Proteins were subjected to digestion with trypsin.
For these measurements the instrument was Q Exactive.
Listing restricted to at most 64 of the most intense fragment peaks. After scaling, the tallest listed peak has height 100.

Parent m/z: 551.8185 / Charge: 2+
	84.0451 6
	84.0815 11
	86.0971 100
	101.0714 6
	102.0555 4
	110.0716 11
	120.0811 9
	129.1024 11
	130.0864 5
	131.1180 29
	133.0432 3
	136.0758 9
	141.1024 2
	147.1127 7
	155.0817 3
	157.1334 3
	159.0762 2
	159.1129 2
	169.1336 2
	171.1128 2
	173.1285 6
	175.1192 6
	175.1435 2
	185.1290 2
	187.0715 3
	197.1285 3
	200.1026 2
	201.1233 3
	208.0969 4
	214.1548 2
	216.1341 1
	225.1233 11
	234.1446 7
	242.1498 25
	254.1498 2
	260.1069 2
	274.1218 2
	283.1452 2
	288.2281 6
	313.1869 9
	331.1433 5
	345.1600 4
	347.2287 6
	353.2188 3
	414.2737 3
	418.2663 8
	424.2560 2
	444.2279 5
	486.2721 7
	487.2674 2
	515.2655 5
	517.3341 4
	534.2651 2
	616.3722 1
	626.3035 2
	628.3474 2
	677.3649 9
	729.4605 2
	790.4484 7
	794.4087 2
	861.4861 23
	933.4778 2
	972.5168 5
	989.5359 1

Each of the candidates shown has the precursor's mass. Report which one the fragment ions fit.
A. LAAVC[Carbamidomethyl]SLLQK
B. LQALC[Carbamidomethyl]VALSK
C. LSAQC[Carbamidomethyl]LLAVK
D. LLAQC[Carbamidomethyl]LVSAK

(B)
The b and y ions that match come to 4 for A, 11 for B, 3 for C and 4 for D.

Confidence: high, 99%
Ion assignments: 84.0451 Q-NH3 immonium; 84.0815 K-NH3 immonium; 86.0971 L/I immonium; 101.0714 Q immonium; 129.1024 y(1)-H2O; 130.0864 y(1)-NH3; 133.0432 C(cam) immonium; 147.1127 y(1); 157.1334 AL-CO internal; 171.1128 VA internal; 173.1285 LS-CO internal; 185.1290 AL internal; 200.1026 QA internal; 201.1233 LS internal; 214.1548 a(2); 216.1341 y(2)-H2O; 225.1233 b(2)-NH3; 234.1446 y(2); 242.1498 b(2); 260.1069 C[Carbamidomethyl]V internal; 274.1218 LC[Carbamidomethyl] internal; 313.1869 b(3); 331.1433 C[Carbamidomethyl]VA internal; 345.1600 ALC[Carbamidomethyl] internal; 347.2287 y(3); 418.2663 y(4); 444.2279 ALC[Carbamidomethyl]V internal; 486.2721 y(9)-H2O^2+; 517.3341 y(5); 677.3649 y(6); 790.4484 y(7); 861.4861 y(8); 972.5168 y(9)-NH3; 989.5359 y(9)